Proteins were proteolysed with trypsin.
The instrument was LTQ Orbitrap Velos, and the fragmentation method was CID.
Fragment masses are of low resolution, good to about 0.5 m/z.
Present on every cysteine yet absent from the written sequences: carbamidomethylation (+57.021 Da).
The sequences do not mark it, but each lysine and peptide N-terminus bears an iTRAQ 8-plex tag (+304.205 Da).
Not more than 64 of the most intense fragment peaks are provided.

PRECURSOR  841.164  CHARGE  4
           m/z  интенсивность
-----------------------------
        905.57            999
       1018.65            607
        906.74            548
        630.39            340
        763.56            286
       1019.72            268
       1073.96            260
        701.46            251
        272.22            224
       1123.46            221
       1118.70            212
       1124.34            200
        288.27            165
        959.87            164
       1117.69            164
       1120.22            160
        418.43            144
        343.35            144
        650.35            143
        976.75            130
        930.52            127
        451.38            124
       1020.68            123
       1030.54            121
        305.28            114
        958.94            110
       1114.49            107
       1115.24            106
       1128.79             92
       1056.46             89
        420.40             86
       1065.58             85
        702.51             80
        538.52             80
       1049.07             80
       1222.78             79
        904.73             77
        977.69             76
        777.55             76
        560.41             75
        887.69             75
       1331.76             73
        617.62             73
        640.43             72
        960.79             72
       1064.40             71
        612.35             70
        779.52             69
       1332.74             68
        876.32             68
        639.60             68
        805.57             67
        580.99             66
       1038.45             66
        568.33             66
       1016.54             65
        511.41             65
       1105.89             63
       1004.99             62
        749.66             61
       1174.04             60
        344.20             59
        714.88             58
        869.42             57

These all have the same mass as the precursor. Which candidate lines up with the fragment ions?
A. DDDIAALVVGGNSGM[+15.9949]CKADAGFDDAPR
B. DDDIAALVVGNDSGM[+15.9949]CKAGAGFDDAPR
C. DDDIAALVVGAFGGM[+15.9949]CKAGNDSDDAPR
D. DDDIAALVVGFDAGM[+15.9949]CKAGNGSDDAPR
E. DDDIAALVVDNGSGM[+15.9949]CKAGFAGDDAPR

Option E. b and y ions that find a matching peak: 16 for A, 14 for B, 12 for C, 12 for D and 18 for E.

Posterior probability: 99%
Explained peaks: 905.57 = b6 or y9; 1018.65 = b7; 630.39 = y6; 763.56 = b4; 1019.72 = b7 13C; 1073.96 = y18 2+; 701.46 = y7; 272.22 = y2; 1123.46 = y19 2+; 1117.69 = b8; 343.35 = y3; 650.35 = b3; 930.52 = y15 2+; 958.94 = y16 2+; 420.40 = b1; 702.51 = y7 13C; 1331.76 = b10; 612.35 = y6-H2O; 1332.74 = b10 13C